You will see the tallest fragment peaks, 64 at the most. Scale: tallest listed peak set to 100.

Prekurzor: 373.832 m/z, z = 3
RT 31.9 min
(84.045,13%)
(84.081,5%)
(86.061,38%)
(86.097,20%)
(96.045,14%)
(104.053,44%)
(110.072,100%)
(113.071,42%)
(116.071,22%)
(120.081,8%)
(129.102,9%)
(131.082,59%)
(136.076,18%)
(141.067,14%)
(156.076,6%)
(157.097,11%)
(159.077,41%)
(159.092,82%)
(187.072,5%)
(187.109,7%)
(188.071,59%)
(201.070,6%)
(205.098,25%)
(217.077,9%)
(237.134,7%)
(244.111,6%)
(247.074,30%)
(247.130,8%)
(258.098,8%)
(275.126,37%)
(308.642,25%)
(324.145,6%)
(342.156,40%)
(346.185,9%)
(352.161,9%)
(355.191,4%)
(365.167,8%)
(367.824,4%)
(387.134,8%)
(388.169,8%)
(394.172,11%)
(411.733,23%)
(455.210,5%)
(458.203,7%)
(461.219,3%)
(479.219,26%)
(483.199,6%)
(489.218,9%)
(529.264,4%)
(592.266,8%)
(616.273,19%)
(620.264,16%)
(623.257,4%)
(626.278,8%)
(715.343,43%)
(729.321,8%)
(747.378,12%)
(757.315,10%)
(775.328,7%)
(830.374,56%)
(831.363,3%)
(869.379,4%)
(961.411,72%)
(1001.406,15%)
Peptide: GTMDVHHHW
Reliability: 0.99
Mods: none
Calculated mass: 1118.4716 Da
Matched intensity: 62%
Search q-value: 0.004
From protein: T-cell activation inhibitor, mitochondrial (TCAIM, Q8N3R3)
Measured neutral mass: 1118.474 Da
Order not fixed by the main ion series: G1-T2
Peak assignments:
(84.045,13%) [unknown]
(84.081,5%) [unknown]
(86.061,38%) [unknown]
(86.097,20%) [unknown]
(96.045,14%) [unknown]
(104.053,44%) [Imm-M]
(110.072,100%) [Imm-H]
(113.071,42%) [unknown]
(116.071,22%) [unknown]
(120.081,8%) [unknown]
(129.102,9%) [unknown]
(131.082,59%) [a(2)]
(136.076,18%) [unknown]
(141.067,14%) [b(2)-H2O]
(156.076,6%) [unknown]
(157.097,11%) [unknown]
(159.077,41%) [b(2)]
(159.092,82%) [Imm-W]
(187.072,5%) [unknown]
(187.109,7%) [unknown]
(188.071,59%) [unknown]
(201.070,6%) [unknown]
(205.098,25%) [y(1)]
(217.077,9%) [unknown]
(237.134,7%) [VH internal]
(244.111,6%) [unknown]
(247.074,30%) [MD internal]
(247.130,8%) [HH-CO internal]
(258.098,8%) [unknown]
(275.126,37%) [HH internal]
(308.642,25%) [y(4)++]
(324.145,6%) [y(2)-H2O]
(342.156,40%) [y(2)]
(346.185,9%) [unknown]
(352.161,9%) [DVH internal]
(355.191,4%) [unknown]
(365.167,8%) [unknown]
(367.824,4%) [prec-H2O+++]
(387.134,8%) [b(4)-H2O]
(388.169,8%) [unknown]
(394.172,11%) [unknown]
(411.733,23%) [unknown]
(455.210,5%) [unknown]
(458.203,7%) [b(8)++]
(461.219,3%) [unknown]
(479.219,26%) [y(3)]
(483.199,6%) [MDVH internal]
(489.218,9%) [DVHH internal]
(529.264,4%) [unknown]
(592.266,8%) [unknown]
(616.273,19%) [y(4)]
(620.264,16%) [unknown]
(623.257,4%) [b(6)-H2O]
(626.278,8%) [unknown]
(715.343,43%) [y(5)]
(729.321,8%) [unknown]
(747.378,12%) [unknown]
(757.315,10%) [unknown]
(775.328,7%) [unknown]
(830.374,56%) [y(6)]
(831.363,3%) [unknown]
(869.379,4%) [unknown]
(961.411,72%) [y(7)]
(1001.406,15%) [unknown]

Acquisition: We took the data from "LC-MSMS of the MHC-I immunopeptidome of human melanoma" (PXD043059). Source species: Homo sapiens. Sample details: extract: MHC class I immunoprecipitated peptides. Keep in mind that nobody digested this sample with a protease before measuring it. Source instrument: orbitrap.